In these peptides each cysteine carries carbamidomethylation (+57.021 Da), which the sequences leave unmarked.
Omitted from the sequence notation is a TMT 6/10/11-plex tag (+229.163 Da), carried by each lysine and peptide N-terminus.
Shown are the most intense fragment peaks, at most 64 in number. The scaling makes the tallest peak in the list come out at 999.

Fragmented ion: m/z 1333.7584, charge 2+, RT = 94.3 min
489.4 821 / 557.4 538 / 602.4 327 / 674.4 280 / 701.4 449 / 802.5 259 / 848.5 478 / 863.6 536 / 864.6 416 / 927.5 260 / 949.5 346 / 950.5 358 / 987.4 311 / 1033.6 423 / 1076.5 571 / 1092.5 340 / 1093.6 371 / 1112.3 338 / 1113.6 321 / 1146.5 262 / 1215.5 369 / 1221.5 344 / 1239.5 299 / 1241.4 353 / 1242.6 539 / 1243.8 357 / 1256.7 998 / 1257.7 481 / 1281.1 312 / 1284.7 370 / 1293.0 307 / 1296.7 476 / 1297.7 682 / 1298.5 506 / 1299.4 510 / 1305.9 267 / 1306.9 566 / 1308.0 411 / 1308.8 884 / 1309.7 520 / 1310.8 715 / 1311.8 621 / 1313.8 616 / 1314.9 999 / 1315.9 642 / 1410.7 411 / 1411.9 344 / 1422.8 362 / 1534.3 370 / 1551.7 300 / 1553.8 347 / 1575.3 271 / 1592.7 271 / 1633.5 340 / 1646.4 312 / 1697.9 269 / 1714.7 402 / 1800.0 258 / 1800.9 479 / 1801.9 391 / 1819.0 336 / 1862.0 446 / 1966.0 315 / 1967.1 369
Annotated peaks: 489.4 y2, 848.5 y5, 1033.6 y7, 1146.5 y8, 1410.7 y10, 557.4 b3, 927.5 b7, 1256.7 b10, 1819.0 b15, 701.4 y4 or b5, 1966.0 y15 or b16, 1257.7 b10 isotope, 1411.9 y10 isotope
Best hit: LVDGSLLTLDTYLGQFPDIK, 0.99
Mods: only the fixed ones
Elemental formula: C118[13C]8H202N24[15N]2O36
Theoretical neutral mass: 2665.4984 Da
Precursor mass error: +1.4 ppm
Intensity explained: 22%
Bonds covered: 7 of 19

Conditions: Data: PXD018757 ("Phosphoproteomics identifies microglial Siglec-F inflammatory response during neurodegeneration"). Sample from Mus musculus. Sample details: method: TMT labelled, phosphopeptide enrichment, LC-MS/MS. The protease used was trypsin. Peptide fragmentation: CID. Fragment masses are of low resolution, good to about 0.5 m/z.